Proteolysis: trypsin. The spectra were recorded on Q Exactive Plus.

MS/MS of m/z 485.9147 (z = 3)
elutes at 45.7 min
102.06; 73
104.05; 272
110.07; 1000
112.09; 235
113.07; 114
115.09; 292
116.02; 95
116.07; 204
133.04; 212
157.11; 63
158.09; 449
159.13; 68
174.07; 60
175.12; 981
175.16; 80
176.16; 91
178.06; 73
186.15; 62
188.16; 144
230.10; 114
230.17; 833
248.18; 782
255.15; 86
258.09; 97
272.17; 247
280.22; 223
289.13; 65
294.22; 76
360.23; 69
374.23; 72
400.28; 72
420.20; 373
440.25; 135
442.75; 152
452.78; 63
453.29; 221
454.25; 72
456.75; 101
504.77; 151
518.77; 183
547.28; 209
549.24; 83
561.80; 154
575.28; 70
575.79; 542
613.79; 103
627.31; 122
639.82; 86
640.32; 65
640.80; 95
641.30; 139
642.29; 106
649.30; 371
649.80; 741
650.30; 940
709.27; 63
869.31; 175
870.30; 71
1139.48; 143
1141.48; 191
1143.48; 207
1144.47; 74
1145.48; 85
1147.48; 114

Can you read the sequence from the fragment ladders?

The neutral mass of the precursor (m/z 485.9147, 3+) is 1454.722 Da.

Start at 19.018 (water plus a proton) and follow the y series from the C-terminus:
y1 175.12: +156.10 = R
y? 420.20: +245.08 = a gap that fits M + N (order open)
y? 549.24: +129.04 = E
y? 709.27: +160.03 = C(+57.02)
y? 869.31: +160.04 = C(+57.02)
From: last y ion; to: whole peptide (MH+); difference: 586.42 = K(+229.16) with the terminal +229.16

Sequence with mass gaps: [TMT6plex]-K[TMT6plex]C[Carbamidomethyl]C[Carbamidomethyl]E[gap 245.08]R.

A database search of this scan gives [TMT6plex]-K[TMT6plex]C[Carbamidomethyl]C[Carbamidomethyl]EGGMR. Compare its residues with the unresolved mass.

The gap of 245.08 is GGM, calculated 245.083.
Whole peptide: calculated 1454.720 Da, measured 1454.722.

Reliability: 99%
What each peak is:
m/z 102.06: Imm-E
m/z 104.05: Imm-M
m/z 112.09: Imm-R-NH3
m/z 133.04: Imm-C(cam)
m/z 157.11: y1-H2O
m/z 158.09: y1-NH3
m/z 175.12: y1
m/z 230.17: intact tag
m/z 289.13: y2-NH3
m/z 294.22: b1^2
m/z 374.23: b2^2
m/z 420.20: y4
m/z 454.25: b3^2
m/z 518.77: b4^2
m/z 547.28: b5^2
m/z 549.24: y5
m/z 575.79: b6^2
m/z 641.30: b7^2
m/z 709.27: y6
m/z 869.31: y7